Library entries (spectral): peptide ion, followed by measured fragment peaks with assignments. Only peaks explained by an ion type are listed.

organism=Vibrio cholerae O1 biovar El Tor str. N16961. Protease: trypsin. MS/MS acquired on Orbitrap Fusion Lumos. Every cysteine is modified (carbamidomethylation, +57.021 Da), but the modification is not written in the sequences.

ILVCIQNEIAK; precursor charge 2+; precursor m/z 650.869
102.055 86 Imm-E
129.103 475 y1-H2O
130.087 95 y1-NH3
147.113 210 y1
157.134 98 internal-IA-CO
185.128 196 internal-IA
199.181 999 a2
201.124 114 y2-NH3
218.150 135 y2
227.176 942 b2
242.150 102 internal-IQ
260.106 192 internal-VC
357.179 170 internal-NEI
373.192 107 internal-LVC
488.250 323 y8++
574.321 161 y5
685.355 129 y6-NH3
702.381 342 y6
815.463 464 y7
975.493 807 y8
1074.562 797 y9
1187.636 123 y10
Certainty: 0.99

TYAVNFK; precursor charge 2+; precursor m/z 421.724
120.081 15 Imm-F
129.103 141 y1-H2O
130.087 15 y1-NH3
136.076 178 Imm-Y
143.118 57 internal-AV-CO
147.113 52 y1
171.113 61 internal-AV
214.119 30 internal-VN
234.124 66 internal-NF-CO
237.124 999 a2
247.108 10 b2-H2O
262.119 25 internal-NF
265.119 83 b2
276.171 19 y2-H2O
285.157 175 internal-AVN
294.182 157 y2
336.157 15 b3
391.199 70 y3-NH3
408.226 180 y3
432.226 28 internal-AVNF
490.268 13 y4-NH3
507.294 118 y4
561.307 19 y5-NH3
578.332 525 y5
741.395 82 y6
Certainty: 0.99

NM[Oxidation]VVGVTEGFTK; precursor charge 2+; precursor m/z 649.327
120.081 27 Imm-F
129.103 42 y1-H2O
147.113 40 y1
198.088 97 b2-CH4SO
219.116 44 internal-M[Oxidation]V-CO
230.150 17 y2-H2O
245.059 103 b2-NH3
247.112 29 internal-M[Oxidation]V
248.161 92 y2
262.086 999 b2
288.118 18 internal-TEG
297.156 118 b3-CH4SO
333.158 31 a3
343.144 18 b3-H2O
344.127 60 b3-NH3
346.180 22 internal-M[Oxidation]VV
361.154 383 b3
395.231 48 y3
432.227 24 a4
452.251 190 y4
460.222 41 b4
500.216 21 b5-NH3
517.242 18 b5
563.284 53 y5-H2O
581.295 90 y5
617.326 20 precursor-CH4SO++
664.334 28 y6-H2O
682.342 271 y6
781.410 85 y7
820.417 41 y8-H2O
838.431 844 y8
919.493 35 y9-H2O
937.500 735 y9
1018.557 24 y10-H2O
1036.569 452 y10
Certainty: 0.99

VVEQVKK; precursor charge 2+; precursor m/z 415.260
129.103 361 y1-H2O
130.086 144 y1-NH3
147.113 144 y1
171.149 999 a2
199.143 239 b2
275.207 235 y2
374.276 127 y3
456.243 151 b4
502.335 127 y4
631.376 931 y5
730.450 568 y6
Certainty: 0.99